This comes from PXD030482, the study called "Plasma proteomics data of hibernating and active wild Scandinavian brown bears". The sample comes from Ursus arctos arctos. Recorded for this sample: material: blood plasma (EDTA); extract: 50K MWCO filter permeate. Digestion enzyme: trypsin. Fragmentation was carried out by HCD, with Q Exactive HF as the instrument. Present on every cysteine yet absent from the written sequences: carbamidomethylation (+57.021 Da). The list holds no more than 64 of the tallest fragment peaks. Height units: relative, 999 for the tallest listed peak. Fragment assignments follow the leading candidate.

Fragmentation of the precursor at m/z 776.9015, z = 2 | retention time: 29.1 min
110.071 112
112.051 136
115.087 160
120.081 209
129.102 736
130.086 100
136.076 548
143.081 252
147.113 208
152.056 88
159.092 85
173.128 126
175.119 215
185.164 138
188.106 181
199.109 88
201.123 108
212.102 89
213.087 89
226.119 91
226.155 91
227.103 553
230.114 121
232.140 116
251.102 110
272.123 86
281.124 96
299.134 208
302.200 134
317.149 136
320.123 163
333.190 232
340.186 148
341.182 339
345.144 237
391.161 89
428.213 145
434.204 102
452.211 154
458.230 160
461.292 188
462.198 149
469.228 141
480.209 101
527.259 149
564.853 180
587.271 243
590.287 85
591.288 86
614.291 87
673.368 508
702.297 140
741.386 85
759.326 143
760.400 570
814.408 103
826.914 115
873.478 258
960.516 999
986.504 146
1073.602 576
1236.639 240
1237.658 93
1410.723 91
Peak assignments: a2 115.09 | y1-H2O 129.10 | y1-NH3 130.09 | immonium Y 136.08 | b2 143.08 | y1 147.11 | immonium W 159.09 | LS-CO internal 173.13 | LS internal 201.12 | b3-H2O 212.10 | PD internal 213.09 | b3 230.11 | SY internal 251.10 | b4-H2O 299.13 | b4 317.15 | y2 333.19 | PDK internal 341.18 | SPDK internal 428.21 | a5 452.21 | y3 461.29 | b5-H2O 462.20 | b5 480.21 | PDKW internal 527.26 | y5 673.37 | y13²⁺ 741.39 | y6 760.40 | y7 873.48 | y8 960.52 | y9 1073.60 | y12 1410.72
First choice: AASSYLSLSPDKWK
Estimated confidence: 99%
Not ruled out: none
Modified residues: none; Chemical formula: C71H109N17O22; Precursor mass error: -3.1 ppm; Share of listed intensity explained: 60%; Backbone bonds with an ion: 12 of 13; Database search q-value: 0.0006; Precursor neutral mass: 1551.788 Da; Cleavage: one end was not made by the enzyme; Order not fixed by the main ion series: P10-D11